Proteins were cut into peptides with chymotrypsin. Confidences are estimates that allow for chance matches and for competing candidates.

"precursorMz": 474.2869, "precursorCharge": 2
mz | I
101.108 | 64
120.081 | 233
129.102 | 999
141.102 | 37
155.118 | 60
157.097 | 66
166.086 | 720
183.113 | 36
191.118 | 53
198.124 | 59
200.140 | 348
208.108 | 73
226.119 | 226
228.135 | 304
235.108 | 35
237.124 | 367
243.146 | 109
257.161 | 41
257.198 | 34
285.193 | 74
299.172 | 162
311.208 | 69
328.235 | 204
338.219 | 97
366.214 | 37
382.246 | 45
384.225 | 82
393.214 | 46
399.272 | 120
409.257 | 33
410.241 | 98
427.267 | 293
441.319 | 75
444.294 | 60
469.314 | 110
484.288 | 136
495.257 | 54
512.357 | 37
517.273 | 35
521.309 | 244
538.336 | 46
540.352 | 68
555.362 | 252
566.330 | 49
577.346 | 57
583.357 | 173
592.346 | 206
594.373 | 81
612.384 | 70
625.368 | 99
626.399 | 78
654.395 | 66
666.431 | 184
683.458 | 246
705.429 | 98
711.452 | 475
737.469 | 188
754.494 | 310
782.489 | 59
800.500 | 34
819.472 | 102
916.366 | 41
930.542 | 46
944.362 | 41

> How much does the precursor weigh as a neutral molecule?
It is 946.559 Da, since (m/z − 1.00728) × 2 gives that value.

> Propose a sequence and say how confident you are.
#1 KNIAKGVAF (prob. 99%)

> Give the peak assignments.
101.11 (a1), 120.08 (immonium F), 129.10 (int. GV-28), 157.10 (int. GV), 166.09 (y1), 200.14 (int. AK), 226.12 (b2-17), 228.14 (int. NI), 237.12 (y2), 243.15 (b2), 257.16 (int. AKG), 285.19 (int. KGV), 299.17 (int. NIA), 328.24 (a3), 338.22 (b3-18), 393.21 (y4), 399.27 (a4), 409.26 (b4-18), 410.24 (y8^2), 427.27 (b4), 521.31 (y5), 538.34 (b5-17), 555.36 (b5), 592.35 (y6), 594.37 (b6-18), 612.38 (b6), 683.46 (a7), 705.43 (y7), 711.45 (b7), 754.49 (a8), 782.49 (b8), 819.47 (y8)